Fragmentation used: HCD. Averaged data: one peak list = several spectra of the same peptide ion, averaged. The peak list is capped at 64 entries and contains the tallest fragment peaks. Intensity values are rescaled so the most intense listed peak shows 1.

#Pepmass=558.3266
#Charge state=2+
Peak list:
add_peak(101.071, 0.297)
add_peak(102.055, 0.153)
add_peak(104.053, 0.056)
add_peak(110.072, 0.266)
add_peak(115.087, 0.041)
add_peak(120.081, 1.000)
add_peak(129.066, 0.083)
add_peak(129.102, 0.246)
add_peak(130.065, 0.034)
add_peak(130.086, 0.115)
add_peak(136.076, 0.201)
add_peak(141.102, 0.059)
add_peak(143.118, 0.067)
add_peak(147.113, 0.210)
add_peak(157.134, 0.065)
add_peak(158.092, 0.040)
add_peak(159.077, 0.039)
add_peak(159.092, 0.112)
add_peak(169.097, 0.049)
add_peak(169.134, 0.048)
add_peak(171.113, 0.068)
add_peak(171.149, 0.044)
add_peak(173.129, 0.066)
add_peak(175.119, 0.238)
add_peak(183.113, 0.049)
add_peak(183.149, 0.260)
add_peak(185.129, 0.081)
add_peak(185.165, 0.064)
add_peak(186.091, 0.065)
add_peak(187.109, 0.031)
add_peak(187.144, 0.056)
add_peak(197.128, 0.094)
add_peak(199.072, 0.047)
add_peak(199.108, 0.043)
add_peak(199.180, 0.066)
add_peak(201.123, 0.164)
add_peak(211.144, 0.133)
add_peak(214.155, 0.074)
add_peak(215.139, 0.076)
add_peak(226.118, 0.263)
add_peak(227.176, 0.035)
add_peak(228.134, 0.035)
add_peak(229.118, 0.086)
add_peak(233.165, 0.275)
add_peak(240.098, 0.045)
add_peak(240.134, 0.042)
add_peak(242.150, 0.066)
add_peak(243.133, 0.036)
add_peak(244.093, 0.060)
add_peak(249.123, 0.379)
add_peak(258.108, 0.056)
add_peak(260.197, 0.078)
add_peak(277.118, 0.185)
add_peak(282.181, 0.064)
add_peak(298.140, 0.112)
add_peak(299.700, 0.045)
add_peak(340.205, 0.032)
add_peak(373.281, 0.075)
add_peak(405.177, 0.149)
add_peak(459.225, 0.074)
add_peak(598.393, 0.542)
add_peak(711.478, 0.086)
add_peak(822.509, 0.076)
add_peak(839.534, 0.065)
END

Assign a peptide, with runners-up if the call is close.
FEQIPQILK (confident)

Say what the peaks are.
- imm(Q), 101.07
- imm(E), 102.06
- imm(F), 120.08
- y1-18, 129.10
- y1-17, 130.09
- y1, 147.11
- a2, 249.12
- y2, 260.20
- b2, 277.12
- y5^2, 299.70
- y3, 373.28
- b3, 405.18
- y5, 598.39
- y6, 711.48
- y7-17, 822.51
- y7, 839.53